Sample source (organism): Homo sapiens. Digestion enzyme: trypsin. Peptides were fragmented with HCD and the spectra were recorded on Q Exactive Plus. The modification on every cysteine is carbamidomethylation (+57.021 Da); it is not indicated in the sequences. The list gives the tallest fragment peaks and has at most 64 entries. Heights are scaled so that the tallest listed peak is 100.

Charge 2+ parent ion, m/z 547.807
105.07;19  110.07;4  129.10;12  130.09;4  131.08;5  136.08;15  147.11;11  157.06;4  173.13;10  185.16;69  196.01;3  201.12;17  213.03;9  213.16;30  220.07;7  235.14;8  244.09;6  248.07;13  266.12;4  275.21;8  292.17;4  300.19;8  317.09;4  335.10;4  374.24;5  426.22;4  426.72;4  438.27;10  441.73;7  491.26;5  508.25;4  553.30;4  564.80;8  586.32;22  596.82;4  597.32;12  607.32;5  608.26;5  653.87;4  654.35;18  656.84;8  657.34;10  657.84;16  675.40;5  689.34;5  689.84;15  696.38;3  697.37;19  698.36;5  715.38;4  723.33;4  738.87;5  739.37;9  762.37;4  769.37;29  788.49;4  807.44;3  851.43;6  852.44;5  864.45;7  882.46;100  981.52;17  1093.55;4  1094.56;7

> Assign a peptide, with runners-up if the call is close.
LVSEVEYKK
Match probability: 99%

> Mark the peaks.
882.46 -> y7, 185.16 -> a2, 213.16 -> b2, 981.52 -> y8, 136.08 -> imm Y, 129.10 -> y1-H2O, 147.11 -> y1, 657.34 -> b6, 438.27 -> y3, 275.21 -> y2, 300.19 -> b3, 441.73 -> y7^2+, 864.45 -> y7-H2O, 491.26 -> y8^2+, 130.09 -> y1-NH3, 292.17 -> internal YK

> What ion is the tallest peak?
That's y7 at m/z 882.46, in other words the last 7 residues (SEVEYKK), charge 1+.

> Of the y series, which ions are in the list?
y1, y2, y3, y7 and y8.